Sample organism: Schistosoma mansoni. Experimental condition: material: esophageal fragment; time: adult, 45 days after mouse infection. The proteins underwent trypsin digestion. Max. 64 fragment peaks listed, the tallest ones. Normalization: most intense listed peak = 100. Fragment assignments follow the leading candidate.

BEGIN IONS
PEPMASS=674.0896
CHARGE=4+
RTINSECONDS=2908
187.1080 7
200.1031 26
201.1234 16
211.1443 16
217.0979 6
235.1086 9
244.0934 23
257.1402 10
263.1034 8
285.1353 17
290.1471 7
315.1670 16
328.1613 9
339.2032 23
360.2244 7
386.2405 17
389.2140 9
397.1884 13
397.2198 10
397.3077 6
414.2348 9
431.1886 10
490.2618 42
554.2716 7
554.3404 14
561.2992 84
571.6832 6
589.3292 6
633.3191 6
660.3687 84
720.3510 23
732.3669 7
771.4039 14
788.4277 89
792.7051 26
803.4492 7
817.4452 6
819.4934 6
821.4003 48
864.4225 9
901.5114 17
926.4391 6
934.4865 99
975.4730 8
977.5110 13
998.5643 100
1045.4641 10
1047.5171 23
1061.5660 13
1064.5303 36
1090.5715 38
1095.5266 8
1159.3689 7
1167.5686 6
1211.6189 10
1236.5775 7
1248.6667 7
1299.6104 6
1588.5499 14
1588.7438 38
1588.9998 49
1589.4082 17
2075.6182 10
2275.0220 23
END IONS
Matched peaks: 290.1471 = y2 +DR, 389.2140 = y3 +V, 490.2618 = y4 +T, 561.2992 = y5 +A, 660.3687 = y6 +V, 788.4277 = y7 +Q, 901.5114 = y8 +I, 998.5643 = y9 +P, 200.1031 = b2 +AQ, 328.1613 = b3 +Q, 1095.5266 = b10, 771.4039 = y7-NH3, 1236.5775 = b12-NH3, 244.0934 = AGD internal, 339.2032 = PIQ internal, 554.2716 = PAHFT internal
Call: AQQPAHFTVDASQAGDAPIQVATVDR
Est. probability: 90%
Mods: none | Molecular formula: C115H181N35O40 | Calculated monoisotopic mass: 2692.3205 Da | Precursor error: +3.3 ppm | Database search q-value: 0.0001 | Observed mass: 2692.329 Da | Order not shown by the fragments: A1-Q2, P4-D10, A11-A17, D25-R26